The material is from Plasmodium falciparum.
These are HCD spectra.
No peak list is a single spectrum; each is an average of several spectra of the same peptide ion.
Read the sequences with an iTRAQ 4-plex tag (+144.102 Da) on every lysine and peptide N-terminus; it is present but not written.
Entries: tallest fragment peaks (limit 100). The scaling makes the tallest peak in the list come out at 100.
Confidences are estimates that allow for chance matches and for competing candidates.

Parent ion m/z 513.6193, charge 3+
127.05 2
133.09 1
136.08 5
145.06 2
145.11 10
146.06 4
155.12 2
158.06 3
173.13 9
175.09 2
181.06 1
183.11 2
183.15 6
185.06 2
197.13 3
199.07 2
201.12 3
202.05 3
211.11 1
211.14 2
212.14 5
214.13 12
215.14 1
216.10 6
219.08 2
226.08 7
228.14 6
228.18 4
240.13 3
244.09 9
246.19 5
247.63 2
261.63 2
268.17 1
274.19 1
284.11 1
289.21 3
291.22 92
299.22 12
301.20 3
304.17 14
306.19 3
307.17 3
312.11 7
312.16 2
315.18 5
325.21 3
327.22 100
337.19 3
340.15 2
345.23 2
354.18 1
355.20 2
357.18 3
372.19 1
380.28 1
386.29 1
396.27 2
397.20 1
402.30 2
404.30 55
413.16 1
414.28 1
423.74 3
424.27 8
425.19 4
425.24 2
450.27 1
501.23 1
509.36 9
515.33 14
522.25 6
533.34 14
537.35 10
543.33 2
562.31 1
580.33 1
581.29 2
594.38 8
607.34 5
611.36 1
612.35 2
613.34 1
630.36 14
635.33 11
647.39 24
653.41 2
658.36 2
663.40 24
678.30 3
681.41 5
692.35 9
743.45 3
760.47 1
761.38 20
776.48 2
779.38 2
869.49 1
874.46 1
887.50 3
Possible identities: {"S[Phospho]LPIGSLNELK": "99%"}
Monoisotopic mass: 1537.8360 Da | Residues whose order the peaks leave open: none
Assigned peaks: 291.22 y1 +K, 404.30 y2 +L, 533.34 y3 +E, 647.39 y4 +N, 760.47 y5 +L, 312.11 b1 +S[Phospho], 425.19 b2 +L, 522.25 b3 +P, 635.33 b4 +I, 692.35 b5 +G, 779.38 b6 +S, 274.19 y1-NH3, 386.29 y2-H2O, 515.33 y3-H2O, 630.36 y4-NH3, 743.45 y5-NH3, 887.50 y7-NH3, 327.22 b2-H3PO4, 537.35 b4-H3PO4, 594.38 b5-H3PO4, 681.41 b6-H3PO4, 761.38 b6-H2O, 874.46 b7-H2O, 284.11 a1, 397.20 a2, 607.34 a4, 127.05 int(GS-H2O), 145.06 int(GS), 173.13 int(SL-CO), 183.11 int(SL-H2O), 183.15 int(LP-CO), 201.12 int(SL), 211.14 int(LP), 216.10 int(NE-CO), 226.08 int(NE-H2O), 228.14 int(LN), 244.09 int(NE), 268.17 int(PIG), 355.20 int(PIGS), 357.18 int(LNE), 372.19 int(GSLN), 145.11 whole tag